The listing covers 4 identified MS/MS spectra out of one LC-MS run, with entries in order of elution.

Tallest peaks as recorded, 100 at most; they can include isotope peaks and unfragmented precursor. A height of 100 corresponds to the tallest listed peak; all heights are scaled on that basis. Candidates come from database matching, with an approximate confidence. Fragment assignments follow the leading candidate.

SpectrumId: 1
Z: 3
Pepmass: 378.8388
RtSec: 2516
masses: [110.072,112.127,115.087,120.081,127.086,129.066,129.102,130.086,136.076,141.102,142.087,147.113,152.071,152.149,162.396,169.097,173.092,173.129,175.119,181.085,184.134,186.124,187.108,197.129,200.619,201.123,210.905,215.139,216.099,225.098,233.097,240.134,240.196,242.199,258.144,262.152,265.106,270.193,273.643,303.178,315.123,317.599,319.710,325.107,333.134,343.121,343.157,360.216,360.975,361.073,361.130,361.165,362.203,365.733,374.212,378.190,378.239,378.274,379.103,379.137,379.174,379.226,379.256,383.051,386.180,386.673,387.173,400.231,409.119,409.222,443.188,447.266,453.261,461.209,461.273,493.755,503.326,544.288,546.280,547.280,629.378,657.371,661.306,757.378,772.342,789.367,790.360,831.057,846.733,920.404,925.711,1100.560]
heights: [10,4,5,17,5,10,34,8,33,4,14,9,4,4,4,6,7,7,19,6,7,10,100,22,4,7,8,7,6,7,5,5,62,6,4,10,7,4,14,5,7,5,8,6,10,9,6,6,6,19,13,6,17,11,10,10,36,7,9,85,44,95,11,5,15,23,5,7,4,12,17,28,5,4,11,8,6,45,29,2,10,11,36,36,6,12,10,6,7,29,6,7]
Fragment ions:
- 175.119: y1
- 262.152: y2
- 409.222: y3
- 546.280: y4
- 273.643: y4++
- 661.306: y5
- 789.367: y6
- 920.404: y7
- 772.342: y6-NH3
- 386.180: y6-H2O++
- 386.673: y6-NH3++
- 187.108: a2
- 110.072: imm H
- 120.081: imm F
- 387.173: y6-NH3++ isotope
- 547.280: y4 isotope
Proposed peptide: DVMQDHFSR [secure]
Modified residues: none
Bonds covered: 7 of 8
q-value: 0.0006
Precursor neutral mass: 1133.495 Da

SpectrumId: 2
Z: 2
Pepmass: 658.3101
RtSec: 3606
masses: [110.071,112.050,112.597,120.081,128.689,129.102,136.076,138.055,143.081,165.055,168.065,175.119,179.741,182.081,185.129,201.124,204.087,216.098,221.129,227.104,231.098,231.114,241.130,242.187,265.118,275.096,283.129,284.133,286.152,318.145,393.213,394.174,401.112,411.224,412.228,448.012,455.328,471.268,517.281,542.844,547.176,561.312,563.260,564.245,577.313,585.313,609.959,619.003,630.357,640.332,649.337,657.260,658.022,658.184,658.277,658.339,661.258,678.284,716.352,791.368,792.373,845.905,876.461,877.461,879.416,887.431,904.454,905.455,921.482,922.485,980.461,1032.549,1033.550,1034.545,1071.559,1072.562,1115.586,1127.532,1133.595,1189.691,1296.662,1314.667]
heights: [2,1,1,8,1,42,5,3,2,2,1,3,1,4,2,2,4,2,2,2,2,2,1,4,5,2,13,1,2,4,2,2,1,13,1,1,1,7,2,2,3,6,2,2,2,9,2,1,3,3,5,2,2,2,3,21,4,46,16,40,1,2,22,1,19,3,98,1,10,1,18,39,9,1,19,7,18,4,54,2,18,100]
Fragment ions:
- 175.119: y1
- 471.268: y4
- 585.313: y5
- 716.352: y6
- 879.416: y7
- 980.461: y8
- 1127.532: y9
- 286.152: y2-NH3
- 318.145: b3-H2O
- 120.081: imm F
- 136.076: imm Y
Proposed peptide: STFTYMNPAQR [probable]
Modified residues: none
Bonds covered: 7 of 10
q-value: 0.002
Precursor neutral mass: 1314.606 Da
Further peaks fit a co-eluting peptide: RENYDIIKTY (2+, m/z 657.84): y1 182.081, y2 283.129, y3 411.224, b4 563.260, b5 678.284, b6 791.368, b7 904.454, b8 1032.549, b9 1133.595

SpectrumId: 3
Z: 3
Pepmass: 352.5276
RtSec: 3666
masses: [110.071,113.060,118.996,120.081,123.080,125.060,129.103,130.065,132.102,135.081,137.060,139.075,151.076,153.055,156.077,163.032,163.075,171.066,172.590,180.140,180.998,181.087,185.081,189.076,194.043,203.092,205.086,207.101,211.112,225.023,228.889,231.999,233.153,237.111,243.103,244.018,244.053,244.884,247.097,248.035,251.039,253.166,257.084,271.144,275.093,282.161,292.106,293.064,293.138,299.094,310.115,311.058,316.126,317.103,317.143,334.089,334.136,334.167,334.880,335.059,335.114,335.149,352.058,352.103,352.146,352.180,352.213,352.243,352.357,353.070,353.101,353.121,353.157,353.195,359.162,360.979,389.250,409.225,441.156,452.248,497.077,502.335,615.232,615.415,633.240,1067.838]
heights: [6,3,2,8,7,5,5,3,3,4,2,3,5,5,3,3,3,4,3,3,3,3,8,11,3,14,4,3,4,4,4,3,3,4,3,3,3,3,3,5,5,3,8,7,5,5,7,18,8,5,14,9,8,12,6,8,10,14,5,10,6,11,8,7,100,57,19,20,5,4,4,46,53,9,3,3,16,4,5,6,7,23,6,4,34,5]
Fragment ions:
- 132.102: y1
- 233.153: y2
- 389.250: y3
- 502.335: y4
- 615.415: y5
- 310.115: b3
- 441.156: b4
- 334.167: b6++
- 292.106: b3-H2O
- 110.071: imm H
Proposed peptide: GDHMIIRTL [secure]
Modified residues: none
Bonds covered: 6 of 8
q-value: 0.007
Precursor neutral mass: 1054.561 Da

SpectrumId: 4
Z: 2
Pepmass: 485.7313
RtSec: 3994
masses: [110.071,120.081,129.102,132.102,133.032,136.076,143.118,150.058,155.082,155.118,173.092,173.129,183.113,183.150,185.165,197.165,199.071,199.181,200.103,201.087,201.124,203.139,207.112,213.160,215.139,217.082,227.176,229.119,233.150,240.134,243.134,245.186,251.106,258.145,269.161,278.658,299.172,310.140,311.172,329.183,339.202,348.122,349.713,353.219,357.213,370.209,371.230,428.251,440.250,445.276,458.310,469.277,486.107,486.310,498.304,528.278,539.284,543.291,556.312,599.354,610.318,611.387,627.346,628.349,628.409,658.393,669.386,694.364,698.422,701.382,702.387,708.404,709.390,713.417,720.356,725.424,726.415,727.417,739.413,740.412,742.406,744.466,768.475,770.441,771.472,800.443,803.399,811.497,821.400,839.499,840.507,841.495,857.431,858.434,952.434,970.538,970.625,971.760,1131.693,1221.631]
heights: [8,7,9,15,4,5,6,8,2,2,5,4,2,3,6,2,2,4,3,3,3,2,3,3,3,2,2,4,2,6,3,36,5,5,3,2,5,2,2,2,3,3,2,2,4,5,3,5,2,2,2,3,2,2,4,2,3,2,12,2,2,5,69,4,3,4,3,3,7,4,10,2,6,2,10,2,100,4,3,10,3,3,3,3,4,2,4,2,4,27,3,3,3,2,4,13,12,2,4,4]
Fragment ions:
- 150.058: y1
- 251.106: y2
- 258.145: b2
- 371.230: b3
- 720.356: b6
- 821.400: b7
- 348.122: y3-H2O
- 240.134: b2-H2O
- 353.219: b3-H2O
- 440.250: b4-H2O
- 803.399: b7-H2O
- 120.081: imm F
Proposed peptide: KEISFDTM [probable]
Modified residues: none
Bonds covered: 4 of 7
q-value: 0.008
Precursor neutral mass: 969.448 Da

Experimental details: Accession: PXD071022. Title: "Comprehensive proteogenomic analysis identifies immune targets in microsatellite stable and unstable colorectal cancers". The sample originates from Homo sapiens. Enzyme: none (no digestion step). The instrument in this experiment was Orbitrap Ascend.